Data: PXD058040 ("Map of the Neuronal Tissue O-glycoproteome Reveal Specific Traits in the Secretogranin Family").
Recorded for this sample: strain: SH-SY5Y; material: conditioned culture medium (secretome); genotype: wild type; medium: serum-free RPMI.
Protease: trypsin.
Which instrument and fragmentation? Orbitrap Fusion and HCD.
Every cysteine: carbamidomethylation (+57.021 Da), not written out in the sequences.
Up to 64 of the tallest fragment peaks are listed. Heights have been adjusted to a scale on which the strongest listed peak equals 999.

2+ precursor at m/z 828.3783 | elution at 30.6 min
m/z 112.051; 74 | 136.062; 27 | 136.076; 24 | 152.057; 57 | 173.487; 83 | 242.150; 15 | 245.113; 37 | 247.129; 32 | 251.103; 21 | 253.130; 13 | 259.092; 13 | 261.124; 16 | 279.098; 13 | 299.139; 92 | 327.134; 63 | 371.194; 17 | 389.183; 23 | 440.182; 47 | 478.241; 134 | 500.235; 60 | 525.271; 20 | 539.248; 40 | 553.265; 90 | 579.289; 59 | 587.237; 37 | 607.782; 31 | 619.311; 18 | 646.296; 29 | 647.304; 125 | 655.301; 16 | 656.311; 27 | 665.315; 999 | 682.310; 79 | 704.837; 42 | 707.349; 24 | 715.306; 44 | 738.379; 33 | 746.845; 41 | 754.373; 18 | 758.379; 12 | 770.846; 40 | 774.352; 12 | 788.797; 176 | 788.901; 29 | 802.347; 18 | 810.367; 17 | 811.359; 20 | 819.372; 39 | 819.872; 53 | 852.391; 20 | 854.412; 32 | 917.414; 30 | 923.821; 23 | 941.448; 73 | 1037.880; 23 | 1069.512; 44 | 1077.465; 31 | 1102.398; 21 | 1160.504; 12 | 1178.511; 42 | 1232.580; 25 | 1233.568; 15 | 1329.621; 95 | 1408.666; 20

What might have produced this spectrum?
#1 YYPYQSFQTPQHP | 99%

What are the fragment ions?
665.32 y11^2
478.24 y4
1329.62 y11
299.14 a2
941.45 y8
327.13 b2
579.29 y5
819.87 precursor-17^2
715.31 b5
1069.51 y9
1178.51 b9
746.85 y12^2
770.85 b12^2
819.37 precursor-18^2
854.41 y7
1077.47 b8
607.78 y10-18^2
656.31 y11-18^2
1232.58 y10
136.08 imm. Y
707.35 y6
389.18 internal PYQ
802.35 b6
261.12 internal YP
253.13 y2
1160.50 b9-18

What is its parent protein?
Galectin-3-binding protein (LGALS3BP, Q08380), residues 455 to 467.

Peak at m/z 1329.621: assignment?
Identity of m/z 1329.621: y11 - the last 11 residues (PYQSFQTPQHP), charge 1+.

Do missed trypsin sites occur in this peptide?
No.